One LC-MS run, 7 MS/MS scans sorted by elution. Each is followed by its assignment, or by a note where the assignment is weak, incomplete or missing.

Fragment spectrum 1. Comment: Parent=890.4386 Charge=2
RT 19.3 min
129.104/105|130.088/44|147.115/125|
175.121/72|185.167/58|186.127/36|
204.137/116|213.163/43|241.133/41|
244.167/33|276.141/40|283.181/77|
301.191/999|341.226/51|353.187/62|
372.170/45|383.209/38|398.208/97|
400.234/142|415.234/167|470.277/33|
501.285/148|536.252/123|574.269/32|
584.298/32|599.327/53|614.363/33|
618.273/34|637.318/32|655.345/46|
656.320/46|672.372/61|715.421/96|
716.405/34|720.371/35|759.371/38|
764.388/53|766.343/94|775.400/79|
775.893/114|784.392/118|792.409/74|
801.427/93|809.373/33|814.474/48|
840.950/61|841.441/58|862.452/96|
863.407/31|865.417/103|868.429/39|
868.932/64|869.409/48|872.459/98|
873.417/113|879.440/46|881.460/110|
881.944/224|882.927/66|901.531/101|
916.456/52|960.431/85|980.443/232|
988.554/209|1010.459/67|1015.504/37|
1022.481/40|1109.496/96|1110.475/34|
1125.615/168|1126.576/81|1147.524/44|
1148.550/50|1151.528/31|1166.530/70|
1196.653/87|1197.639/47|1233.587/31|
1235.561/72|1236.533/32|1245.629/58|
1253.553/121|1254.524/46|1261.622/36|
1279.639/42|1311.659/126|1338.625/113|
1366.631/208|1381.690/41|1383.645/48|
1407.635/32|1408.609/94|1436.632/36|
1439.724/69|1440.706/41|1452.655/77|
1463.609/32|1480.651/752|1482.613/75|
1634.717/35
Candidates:
* VIWAYHHEDAGEAGPK (confidence 0.99)
Elemental formula: C81H114N22O24
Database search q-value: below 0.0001
Organism: Homo sapiens
Order not shown by the fragments: V1-I2, W3-A4, E8-D9, A10-E12
Explained peaks:
* 129.104 = y1-H2O
* 130.088 = y1-NH3
* 147.115 = y1
* 185.167 = a2
* 213.163 = b2
* 244.167 = y2
* 283.181 = y3-H2O
* 301.191 = y3
* 470.277 = b4
* 574.269 = y11^2
* 873.417 = y9
* 1010.459 = y10
* 1147.524 = y11
* 1151.528 = b9
* 1408.609 = b12

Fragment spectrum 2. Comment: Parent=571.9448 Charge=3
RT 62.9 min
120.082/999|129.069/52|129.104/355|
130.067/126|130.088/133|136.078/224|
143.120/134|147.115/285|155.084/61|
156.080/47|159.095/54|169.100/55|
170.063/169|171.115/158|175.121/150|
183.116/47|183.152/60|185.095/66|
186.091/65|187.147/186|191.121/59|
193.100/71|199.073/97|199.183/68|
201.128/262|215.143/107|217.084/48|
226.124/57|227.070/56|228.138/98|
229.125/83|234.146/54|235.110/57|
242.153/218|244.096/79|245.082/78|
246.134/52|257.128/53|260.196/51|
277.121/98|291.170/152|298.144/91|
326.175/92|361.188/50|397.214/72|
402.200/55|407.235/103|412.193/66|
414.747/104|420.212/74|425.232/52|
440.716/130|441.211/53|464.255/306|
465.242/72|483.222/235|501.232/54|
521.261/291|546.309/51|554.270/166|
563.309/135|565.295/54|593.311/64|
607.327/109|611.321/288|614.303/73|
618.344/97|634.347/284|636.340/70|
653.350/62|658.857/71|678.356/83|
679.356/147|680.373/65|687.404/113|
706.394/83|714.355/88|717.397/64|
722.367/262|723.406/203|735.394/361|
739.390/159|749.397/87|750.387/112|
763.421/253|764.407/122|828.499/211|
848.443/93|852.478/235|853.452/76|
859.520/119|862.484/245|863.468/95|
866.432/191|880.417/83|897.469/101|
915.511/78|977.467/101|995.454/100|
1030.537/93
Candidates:
* ESVNAAFEMTLTEGSK (confidence 0.99)
Elemental formula: C72H116N18O28S
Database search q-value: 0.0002
Organism: Homo sapiens
Order not shown by the fragments: E1-S2, V3-A5, A6-E8
Explained peaks:
* 120.082 = immonium F
* 129.104 = y1-H2O
* 130.088 = y1-NH3
* 147.115 = y1
* 199.073 = b2-H2O
* 217.084 = b2
* 234.146 = y2
* 257.128 = internal NAA
* 291.170 = y3
* 298.144 = b3-H2O
* 402.200 = y4-H2O
* 412.193 = b4-H2O
* 420.212 = y4
* 483.222 = b5-H2O
* 501.232 = b5
* 521.261 = y5
* 554.270 = b6-H2O
* 634.347 = y6
* 717.397 = y7-H2O
* 735.394 = y7
* 866.432 = y8
* 977.467 = y9-H2O
Likely also present: LLHDQVGVIQFGPYK/3 at m/z 571.99, with y3 407.235, y4 464.255, b5 607.327, y5 611.321, b6 706.394, b7 763.421, b8 862.484

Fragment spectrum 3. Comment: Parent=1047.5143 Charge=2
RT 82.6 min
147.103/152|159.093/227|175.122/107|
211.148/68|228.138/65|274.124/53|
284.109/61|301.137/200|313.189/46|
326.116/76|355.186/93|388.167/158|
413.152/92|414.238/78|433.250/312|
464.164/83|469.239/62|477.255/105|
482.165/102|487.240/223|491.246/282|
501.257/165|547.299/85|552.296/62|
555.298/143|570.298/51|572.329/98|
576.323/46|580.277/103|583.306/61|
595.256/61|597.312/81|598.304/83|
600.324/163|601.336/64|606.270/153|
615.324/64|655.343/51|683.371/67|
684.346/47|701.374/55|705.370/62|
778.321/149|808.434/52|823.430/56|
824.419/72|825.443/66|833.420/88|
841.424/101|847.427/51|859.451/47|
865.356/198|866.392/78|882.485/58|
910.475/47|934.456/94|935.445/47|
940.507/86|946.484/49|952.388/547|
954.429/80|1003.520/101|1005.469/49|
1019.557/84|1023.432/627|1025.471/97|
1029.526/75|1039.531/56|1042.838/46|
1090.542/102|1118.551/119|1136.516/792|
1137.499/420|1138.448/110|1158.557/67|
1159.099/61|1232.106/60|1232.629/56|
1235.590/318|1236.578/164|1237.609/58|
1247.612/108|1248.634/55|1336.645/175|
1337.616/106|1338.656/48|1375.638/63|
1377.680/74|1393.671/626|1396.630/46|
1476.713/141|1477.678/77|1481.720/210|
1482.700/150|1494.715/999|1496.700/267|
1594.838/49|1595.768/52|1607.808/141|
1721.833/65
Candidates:
* VSWNITGTVLASSGDDGC(+57.02)VR (confidence 0.99)
Elemental formula: C87H140N26O32S
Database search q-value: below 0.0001
Organism: Homo sapiens
Order not shown by the fragments: V1-W3, G14-D15, G17-V19
Explained peaks:
* 159.093 = immonium W
* 175.122 = y1
* 355.186 = b3-H2O
* 388.167 = internal SWN
* 487.240 = b4
* 491.246 = y4
* 572.329 = a5
* 583.306 = b5-NH3
* 600.324 = b5
* 606.270 = y5
* 683.371 = b6-H2O
* 684.346 = b6-NH3
* 701.374 = b6
* 778.321 = y7
* 841.424 = b8-H2O
* 859.451 = b8
* 865.356 = y8
* 940.507 = b9-H2O
* 952.388 = y9
* 1023.432 = y10
* 1136.516 = y11
* 1235.590 = y12
* 1336.645 = y13
* 1375.638 = y14-H2O
* 1393.671 = y14
* 1476.713 = y15-H2O
* 1477.678 = y15-NH3
* 1494.715 = y15
* 1607.808 = y16
* 1721.833 = y17

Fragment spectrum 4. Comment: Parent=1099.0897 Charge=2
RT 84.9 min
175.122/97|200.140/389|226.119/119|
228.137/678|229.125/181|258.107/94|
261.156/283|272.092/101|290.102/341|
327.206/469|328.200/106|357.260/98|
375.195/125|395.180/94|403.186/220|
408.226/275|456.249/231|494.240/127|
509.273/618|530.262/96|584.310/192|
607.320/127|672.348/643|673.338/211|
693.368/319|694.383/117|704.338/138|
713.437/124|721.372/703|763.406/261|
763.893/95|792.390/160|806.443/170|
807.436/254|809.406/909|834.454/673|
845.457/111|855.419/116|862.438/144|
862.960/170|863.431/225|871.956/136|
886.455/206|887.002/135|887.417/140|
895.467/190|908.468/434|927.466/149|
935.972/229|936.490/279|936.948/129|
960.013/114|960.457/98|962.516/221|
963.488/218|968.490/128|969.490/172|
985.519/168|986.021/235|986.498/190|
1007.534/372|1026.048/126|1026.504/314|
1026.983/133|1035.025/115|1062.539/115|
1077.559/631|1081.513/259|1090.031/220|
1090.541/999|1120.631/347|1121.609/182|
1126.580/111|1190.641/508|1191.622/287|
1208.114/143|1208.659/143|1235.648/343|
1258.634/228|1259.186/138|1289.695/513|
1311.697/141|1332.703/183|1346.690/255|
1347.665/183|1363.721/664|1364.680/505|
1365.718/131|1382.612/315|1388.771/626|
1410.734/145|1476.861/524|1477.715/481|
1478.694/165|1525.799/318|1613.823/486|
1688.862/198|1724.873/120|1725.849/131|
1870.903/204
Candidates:
* NLVEQHIQDIVVHYTFNK (confidence 0.99)
Elemental formula: C100H153N27O29
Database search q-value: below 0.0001
Organism: Homo sapiens
Order not shown by the fragments: N1-L2
Explained peaks:
* 200.140 = a2
* 228.137 = b2
* 261.156 = y2
* 327.206 = b3
* 408.226 = y3
* 456.249 = b4
* 494.240 = internal VEQH
* 509.273 = y4
* 530.262 = b9-H2O^2
* 584.310 = b5
* 672.348 = y5
* 673.338 = y11-H2O^2
* 704.338 = b6-NH3
* 721.372 = b6
* 763.406 = b13^2
* 792.390 = y6-NH3
* 807.436 = y13^2
* 809.406 = y6
* 834.454 = b7
* 862.438 = y14-H2O^2
* 862.960 = y14-NH3^2
* 886.455 = b15-H2O^2
* 895.467 = b15^2
* 908.468 = y7
* 927.466 = y15-NH3^2
* 935.972 = y15^2
* 960.013 = b16-H2O^2
* 962.516 = b8
* 985.519 = y16^2
* 986.021 = y16^2 iso1
* 1007.534 = y8
* 1026.048 = b17^2
* 1077.559 = b9
* 1090.541 = p-NH3^2
* 1120.631 = y9
* 1190.641 = b10
* 1235.648 = y10
* 1289.695 = b11
* 1346.690 = y11-NH3
* 1363.721 = y11
* 1388.771 = b12
* 1525.799 = b13
* 1613.823 = y13
* 1688.862 = b14
* 1724.873 = y14-NH3

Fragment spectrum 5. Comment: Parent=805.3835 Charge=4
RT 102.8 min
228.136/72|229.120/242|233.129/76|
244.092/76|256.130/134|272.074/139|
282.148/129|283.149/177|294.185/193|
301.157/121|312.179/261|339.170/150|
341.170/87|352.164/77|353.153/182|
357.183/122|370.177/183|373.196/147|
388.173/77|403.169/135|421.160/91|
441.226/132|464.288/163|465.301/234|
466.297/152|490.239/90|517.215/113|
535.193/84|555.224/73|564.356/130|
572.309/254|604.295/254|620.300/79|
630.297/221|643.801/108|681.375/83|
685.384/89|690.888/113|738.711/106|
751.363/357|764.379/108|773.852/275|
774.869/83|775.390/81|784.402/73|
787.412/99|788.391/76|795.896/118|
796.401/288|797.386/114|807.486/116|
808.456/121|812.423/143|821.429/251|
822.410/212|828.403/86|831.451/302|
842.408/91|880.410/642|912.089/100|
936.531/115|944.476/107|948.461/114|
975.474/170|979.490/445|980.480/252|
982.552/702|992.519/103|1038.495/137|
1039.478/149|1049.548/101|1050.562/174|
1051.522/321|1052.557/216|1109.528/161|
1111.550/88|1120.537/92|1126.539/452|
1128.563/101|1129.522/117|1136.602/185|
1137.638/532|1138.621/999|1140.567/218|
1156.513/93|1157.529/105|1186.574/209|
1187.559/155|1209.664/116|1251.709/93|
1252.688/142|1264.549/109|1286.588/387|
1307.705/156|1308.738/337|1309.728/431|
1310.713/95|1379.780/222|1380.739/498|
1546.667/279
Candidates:
* VNSSVGFSVLQHTSNDPYC(+57.02)FVEFYEHR (confidence 0.90)
Elemental formula: C144H204N38O45S
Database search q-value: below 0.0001
Organism: Homo sapiens
Order not shown by the fragments: V1-S3, S4-F7, S8-D16, P17-Y18, H26-R27
Explained peaks:
* 283.149 = b3-H2O
* 301.157 = b3
* 312.179 = y2
* 370.177 = b4-H2O
* 441.226 = y3
* 490.239 = y7^2
* 604.295 = y4
* 643.801 = y9^2
* 751.363 = y5
* 773.852 = y11^2
* 828.403 = b16-NH3^2
* 880.410 = y6
* 979.490 = y7
* 1109.528 = y8-NH3
* 1120.537 = b20^2
* 1126.539 = y8
* 1264.549 = y20^2
* 1286.588 = y9
* 1546.667 = y11

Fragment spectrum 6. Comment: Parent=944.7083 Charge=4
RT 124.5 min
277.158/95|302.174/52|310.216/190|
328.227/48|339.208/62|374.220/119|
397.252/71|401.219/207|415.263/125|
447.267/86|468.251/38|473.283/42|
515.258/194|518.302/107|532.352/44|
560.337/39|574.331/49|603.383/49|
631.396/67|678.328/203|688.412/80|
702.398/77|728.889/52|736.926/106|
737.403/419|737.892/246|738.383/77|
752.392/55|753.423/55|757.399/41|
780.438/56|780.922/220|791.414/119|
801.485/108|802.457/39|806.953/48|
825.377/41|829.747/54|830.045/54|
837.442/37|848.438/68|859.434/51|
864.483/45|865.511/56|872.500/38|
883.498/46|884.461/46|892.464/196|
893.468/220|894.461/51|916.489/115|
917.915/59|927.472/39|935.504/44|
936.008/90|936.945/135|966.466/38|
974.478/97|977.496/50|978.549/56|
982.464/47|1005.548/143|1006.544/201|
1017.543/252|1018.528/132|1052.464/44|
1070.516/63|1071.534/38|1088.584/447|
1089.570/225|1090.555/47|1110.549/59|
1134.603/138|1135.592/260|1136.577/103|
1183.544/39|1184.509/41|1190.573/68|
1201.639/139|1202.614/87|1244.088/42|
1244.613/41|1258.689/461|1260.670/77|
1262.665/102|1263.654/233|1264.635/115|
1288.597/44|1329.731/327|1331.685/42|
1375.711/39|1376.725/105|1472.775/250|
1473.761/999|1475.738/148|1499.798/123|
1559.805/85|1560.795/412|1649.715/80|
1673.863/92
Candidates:
* IFMFNVC(+57.02)GTMPVC(+57.02)GTILGKPASGC(+57.02)EAETQTEELK (confidence 0.60)
* another sequence or form (confidence 0.40)
Explained peaks:
* 752.392 = b6
* 825.377 = y15^2
* 848.438 = y7
* 917.915 = y17^2
* 974.478 = y18^2
* 977.496 = y8
* 1052.464 = b9-H2O
* 1184.509 = b10-NH3
* 1649.715 = y15
Likely also present: LYIGLAGLATDVQTVAQR/2 at m/z 945.04, with b2 277.158, y3 374.220, b4 447.267, y4 473.283, b7 688.412, y6 702.398, y8 916.489, y9 1017.543, y10 1088.584, y12 1258.689, y13 1329.731

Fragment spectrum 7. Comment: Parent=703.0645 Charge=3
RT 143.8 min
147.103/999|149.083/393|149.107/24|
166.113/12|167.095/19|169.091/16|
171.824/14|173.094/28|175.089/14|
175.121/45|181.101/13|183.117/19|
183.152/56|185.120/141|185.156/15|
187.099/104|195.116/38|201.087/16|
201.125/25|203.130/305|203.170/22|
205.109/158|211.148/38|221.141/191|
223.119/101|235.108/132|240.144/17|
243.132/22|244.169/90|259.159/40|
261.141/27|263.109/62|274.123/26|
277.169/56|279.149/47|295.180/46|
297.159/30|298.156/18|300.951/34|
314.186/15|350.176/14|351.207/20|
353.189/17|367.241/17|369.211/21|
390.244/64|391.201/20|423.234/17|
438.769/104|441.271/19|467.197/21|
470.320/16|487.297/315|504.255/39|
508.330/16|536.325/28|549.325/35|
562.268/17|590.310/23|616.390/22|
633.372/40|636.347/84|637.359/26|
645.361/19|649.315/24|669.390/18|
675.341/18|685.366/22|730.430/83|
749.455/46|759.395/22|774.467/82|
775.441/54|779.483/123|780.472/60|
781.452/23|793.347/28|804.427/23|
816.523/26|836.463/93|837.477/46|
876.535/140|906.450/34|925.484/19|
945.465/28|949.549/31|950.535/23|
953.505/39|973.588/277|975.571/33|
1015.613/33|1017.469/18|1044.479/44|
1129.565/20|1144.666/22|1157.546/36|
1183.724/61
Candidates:
* DFFGSISGIPLPPPPDLLPK (confidence 0.90)
Elemental formula: C102H155N21O27
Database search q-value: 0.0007
Organism: Homo sapiens
Order not shown by the fragments: D1-F2, F3-G4, S5-I9, P10-L11, P14-L18, P19-K20
Explained peaks:
* 235.108 = a2
* 244.169 = y2
* 263.109 = b2
* 390.244 = y7^2
* 438.769 = y8^2
* 467.197 = b4
* 487.297 = y9^2
* 504.255 = internal PPPPD
* 633.372 = internal PPPDLL
* 649.315 = b6-H2O
* 779.483 = y7
* 876.535 = y8
* 906.450 = b9-H2O
* 973.588 = y9
* 1183.724 = y11

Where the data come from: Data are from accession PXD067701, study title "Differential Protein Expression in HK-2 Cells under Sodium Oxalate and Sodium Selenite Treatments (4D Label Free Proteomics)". The sample derives from Homo sapiens. Proteolytic enzyme: trypsin. Measured on Q Exactive (HCD).